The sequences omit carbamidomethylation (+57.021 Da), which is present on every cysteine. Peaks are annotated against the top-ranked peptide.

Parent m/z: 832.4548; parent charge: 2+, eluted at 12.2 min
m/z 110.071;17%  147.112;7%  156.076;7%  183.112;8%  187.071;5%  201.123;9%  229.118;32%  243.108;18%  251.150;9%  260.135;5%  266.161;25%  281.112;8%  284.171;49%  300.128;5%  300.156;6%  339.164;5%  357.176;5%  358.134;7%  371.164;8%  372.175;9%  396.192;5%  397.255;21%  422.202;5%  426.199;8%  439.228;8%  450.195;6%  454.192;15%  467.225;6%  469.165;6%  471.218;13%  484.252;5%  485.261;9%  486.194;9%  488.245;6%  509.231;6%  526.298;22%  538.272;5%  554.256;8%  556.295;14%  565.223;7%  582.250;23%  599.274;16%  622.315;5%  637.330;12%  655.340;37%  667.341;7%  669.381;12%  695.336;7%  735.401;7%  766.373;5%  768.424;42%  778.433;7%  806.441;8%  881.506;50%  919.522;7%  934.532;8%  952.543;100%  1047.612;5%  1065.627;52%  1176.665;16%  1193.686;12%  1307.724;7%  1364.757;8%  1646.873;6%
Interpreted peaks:
- 110.07: imm H
- 147.11: y1
- 187.07: int DA
- 201.12: a2
- 229.12: b2
- 243.11: int NQ
- 251.15: int LH
- 266.16: y2-18
- 284.17: y2
- 300.13: int GNQ
- 300.16: b3
- 339.16: b4-18
- 357.18: b4
- 358.13: int DAGN
- 371.16: int AGNQ
- 372.18: int IEE
- 397.26: y3
- 454.19: b5-17
- 471.22: b5
- 485.26: int LIEE
- 509.23: int EELH
- 526.30: y4
- 582.25: b6-17
- 599.27: b6
- 637.33: y5-18
- 655.34: y5
- 695.34: b7-17
- 766.37: b8-17
- 768.42: y6
- 881.51: y7
- 934.53: y8-18
- 952.54: y8
- 1047.61: y9-18
- 1065.63: y9
- 1176.67: y10-17
- 1193.69: y10
- 1307.72: y11
- 1364.76: y12
Proposed peptide: LDAGNQLALIEELHK [99%]
Mods: none
Elemental formula: C73H122N20O24
Error: +0.6 ppm
Intensity explained: 79%
Backbone bonds with an ion: 13 of 14
Observed mass: 1662.895 Da
Order not fixed by the main ion series: L1-D2

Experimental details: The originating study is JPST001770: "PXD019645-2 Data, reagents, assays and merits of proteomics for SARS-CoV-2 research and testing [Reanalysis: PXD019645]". Proteolytic enzyme: trypsin. For these measurements the instrument was Orbitrap Fusion Lumos.